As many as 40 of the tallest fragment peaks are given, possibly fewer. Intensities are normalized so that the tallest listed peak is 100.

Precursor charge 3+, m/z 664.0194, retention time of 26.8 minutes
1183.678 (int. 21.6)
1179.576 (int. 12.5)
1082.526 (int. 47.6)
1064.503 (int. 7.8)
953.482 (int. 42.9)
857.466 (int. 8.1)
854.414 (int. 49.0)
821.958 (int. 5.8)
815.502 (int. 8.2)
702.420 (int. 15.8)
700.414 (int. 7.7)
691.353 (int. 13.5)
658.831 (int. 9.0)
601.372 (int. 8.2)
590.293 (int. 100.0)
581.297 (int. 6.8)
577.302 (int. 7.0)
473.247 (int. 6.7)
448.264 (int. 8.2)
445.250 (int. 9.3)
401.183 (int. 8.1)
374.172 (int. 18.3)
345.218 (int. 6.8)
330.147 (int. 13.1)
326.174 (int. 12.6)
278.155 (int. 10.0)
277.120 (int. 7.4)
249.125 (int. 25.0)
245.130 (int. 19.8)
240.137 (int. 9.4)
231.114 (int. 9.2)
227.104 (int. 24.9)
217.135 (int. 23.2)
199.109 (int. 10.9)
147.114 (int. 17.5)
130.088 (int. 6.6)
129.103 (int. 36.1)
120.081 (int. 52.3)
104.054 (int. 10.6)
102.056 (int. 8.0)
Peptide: EFAAMEKPAAELTLQVNK (confidence 0.90)
Chemical formula: C88H144N22O28S
Theoretical neutral mass: 1989.0241 Da
Precursor error: +6.2 ppm
Matched intensity: 36%
Bonds covered: 7 of 17
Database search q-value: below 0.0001
Protein match: Uncharacterized protein (DEACI_2922, A0A8S0W948)
Position in protein: 172-189
Measured neutral mass: 1989.036 Da
Peak annotations:
102.056: a1
104.054: imm M
120.081: imm F
129.103: y1-H2O
130.088: y1-NH3
147.114: y1
240.137: PAA internal
249.125: a2
277.120: b2
330.147: b3-H2O
401.183: b4-H2O
601.372: y5
702.420: y6
815.502: y7
821.958: y15^2+
857.466: y16^2+
1183.678: y11
Probable co-eluting peptide: FPEVYNEGLMK (2+, m/z 663.83): b2 245.130, y2 278.155, b3 374.172, y4 448.264, y5 577.302, y6 691.353, y7 854.414, y8 953.482, y9 1082.526, y10 1179.576

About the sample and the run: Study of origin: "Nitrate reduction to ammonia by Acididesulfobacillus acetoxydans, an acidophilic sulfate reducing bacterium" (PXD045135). Sampled organism(s): Acididesulfobacillus acetoxydans. The sample: strain: DSM 29876; material: cells; medium: anoxic basal medium with glycerol and yeast extract; time: mid-exponential phase; treatment: nitrate as electron acceptor (20 mM nitrate). Enzyme used for proteolysis: trypsin. Peptides were fragmented with HCD and the spectra were recorded on Orbitrap Exploris 480.